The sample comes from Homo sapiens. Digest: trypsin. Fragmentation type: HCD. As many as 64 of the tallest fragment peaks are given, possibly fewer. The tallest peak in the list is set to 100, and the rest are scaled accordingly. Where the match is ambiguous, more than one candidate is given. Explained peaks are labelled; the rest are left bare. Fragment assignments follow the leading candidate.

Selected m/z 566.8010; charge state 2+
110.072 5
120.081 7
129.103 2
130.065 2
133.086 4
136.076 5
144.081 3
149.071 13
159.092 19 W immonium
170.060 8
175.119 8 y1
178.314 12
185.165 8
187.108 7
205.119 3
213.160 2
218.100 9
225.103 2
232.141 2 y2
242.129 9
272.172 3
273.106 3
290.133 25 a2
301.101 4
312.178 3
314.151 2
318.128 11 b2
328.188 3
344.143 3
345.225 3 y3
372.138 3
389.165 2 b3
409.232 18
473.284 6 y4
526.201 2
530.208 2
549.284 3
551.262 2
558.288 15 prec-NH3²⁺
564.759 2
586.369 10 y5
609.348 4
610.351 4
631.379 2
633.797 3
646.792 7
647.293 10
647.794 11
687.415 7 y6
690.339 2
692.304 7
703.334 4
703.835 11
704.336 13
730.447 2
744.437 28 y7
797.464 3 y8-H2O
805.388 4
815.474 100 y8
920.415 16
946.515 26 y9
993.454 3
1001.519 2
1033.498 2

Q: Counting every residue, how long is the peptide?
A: The peptide has 10 residues.

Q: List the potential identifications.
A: WMAGTLQLGR
ID confidence: 0.99

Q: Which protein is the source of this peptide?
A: Hyaluronidase-1 (HYAL1, Q12794), residues 182 to 191.

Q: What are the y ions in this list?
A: y1, y2, y3, y4, y5, y6, y7, y8 and y9.

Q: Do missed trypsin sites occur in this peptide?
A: Missed cleavages: none.